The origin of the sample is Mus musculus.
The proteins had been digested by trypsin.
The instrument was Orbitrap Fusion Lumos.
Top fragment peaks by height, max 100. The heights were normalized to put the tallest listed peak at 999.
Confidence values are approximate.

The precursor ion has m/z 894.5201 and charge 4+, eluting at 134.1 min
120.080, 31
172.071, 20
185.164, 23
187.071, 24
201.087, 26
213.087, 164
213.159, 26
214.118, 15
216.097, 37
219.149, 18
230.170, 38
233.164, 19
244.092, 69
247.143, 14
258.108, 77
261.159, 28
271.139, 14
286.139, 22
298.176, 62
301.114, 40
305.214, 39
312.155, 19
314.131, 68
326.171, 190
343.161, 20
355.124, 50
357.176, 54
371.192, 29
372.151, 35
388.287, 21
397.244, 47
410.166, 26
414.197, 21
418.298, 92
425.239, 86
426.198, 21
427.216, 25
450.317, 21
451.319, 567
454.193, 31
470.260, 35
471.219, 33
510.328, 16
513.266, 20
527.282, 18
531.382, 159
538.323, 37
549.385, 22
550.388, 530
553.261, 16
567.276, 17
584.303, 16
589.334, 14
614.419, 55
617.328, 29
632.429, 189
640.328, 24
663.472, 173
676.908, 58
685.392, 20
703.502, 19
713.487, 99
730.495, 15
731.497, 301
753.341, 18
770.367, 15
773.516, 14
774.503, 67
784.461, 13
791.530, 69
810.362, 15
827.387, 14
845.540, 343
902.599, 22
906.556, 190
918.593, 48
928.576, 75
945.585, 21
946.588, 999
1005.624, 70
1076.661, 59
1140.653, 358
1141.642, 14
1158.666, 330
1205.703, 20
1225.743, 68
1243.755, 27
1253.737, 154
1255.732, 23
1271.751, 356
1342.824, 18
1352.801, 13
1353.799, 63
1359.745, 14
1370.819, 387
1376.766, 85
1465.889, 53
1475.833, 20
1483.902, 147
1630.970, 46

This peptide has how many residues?
The peptide has 28 residues.

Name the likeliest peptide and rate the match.
[TMTpro]-LITVNTPDLVLFVGEALVGNEAVDQLVK[TMTpro]
Estimated confidence: 99%
Other possibilities: -

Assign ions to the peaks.
451.319 (y1), 550.388 (y2), 663.472 (y3), 791.530 (y4), 906.556 (y5), 1005.624 (y6), 1076.661 (y7), 1205.703 (y8), 1376.766 (y10), 1475.833 (y11), 418.298 (b1), 531.382 (b2), 632.429 (b3), 731.497 (b4), 845.540 (b5), 946.588 (b6), 1158.666 (b8), 1271.751 (b9), 1370.819 (b10), 1483.902 (b11), 1630.970 (b12), 773.516 (y4-H2O), 774.503 (y4-NH3), 1359.745 (y10-NH3), 614.419 (b3-H2O), 713.487 (b4-H2O), 928.576 (b6-H2O), 1140.653 (b8-H2O), 1141.642 (b8-NH3), 1253.737 (b9-H2O), 1352.801 (b10-H2O), 1353.799 (b10-NH3), 1465.889 (b11-H2O), 703.502 (a4), 918.593 (a6), 1243.755 (a9), 1342.824 (a10), 172.071 (internal GN), 185.164 (internal LV-CO), 187.071 (internal GE), 201.087 (internal EA), 213.087 (internal PD), 213.159 (internal LV), 214.118 (internal VN), 216.097 (internal NT), 219.149 (internal FV-CO), 233.164 (internal LF-CO), 244.092 (internal NE), 247.143 (internal FV), 258.108 (internal GEA), 261.159 (internal LF), 271.139 (internal VGN), 286.139 (internal VGE), 301.114 (internal GNE), 326.171 (internal PDL), 343.161 (internal VDQ), 357.176 (internal DQL), 371.192 (internal GEAL), 372.151 (internal GNEA), 414.197 (internal NEAV), 425.239 (internal PDLV), 427.216 (internal TPDL), 538.323 (internal PDLVL), 685.392 (internal PDLVLF), 120.080 (Imm-F), 305.214 (whole tag)

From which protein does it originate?
Signal recognition particle receptor subunit alpha (Srpra, Q9DBG7), residues 536 to 563.

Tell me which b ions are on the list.
b1, b2, b3, b4, b5, b6, b8, b9, b10, b11 and b12.